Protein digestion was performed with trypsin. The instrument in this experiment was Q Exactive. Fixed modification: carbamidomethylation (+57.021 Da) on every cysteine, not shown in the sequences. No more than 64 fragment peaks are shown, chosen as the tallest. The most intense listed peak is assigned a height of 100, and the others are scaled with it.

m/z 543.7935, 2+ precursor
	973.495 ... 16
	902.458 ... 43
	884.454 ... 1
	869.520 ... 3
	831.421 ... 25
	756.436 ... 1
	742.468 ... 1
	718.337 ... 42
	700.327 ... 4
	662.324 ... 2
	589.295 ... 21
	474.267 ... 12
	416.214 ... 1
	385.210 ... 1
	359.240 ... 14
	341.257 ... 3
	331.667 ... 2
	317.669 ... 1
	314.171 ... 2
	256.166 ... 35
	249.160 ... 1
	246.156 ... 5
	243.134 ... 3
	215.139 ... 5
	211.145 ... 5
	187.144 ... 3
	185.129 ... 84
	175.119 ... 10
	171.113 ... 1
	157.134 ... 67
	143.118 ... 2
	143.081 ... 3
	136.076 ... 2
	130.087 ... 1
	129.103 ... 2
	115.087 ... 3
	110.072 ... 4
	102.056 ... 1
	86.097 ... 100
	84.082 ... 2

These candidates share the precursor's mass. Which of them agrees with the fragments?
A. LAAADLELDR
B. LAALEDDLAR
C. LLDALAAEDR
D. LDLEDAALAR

Candidate B.

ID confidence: 0.99
Labelled peaks: immonium L/I (86.10), b(2) (185.13), a(2) (157.13), y(8) (902.46), y(6) (718.34), b(3) (256.17), y(7) (831.42), y(5) (589.30), y(9) (973.50), y(3) (359.24), y(4) (474.27), y(1) (175.12), LE-CO internal (215.14), y(2) (246.16), y(6)-H2O (700.33), AA internal (143.08), LE internal (243.13), AA-CO internal (115.09), ALE internal (314.17), immonium E (102.06), y(8)-H2O (884.45), AALE internal (385.21), y(7)(2+) (416.21)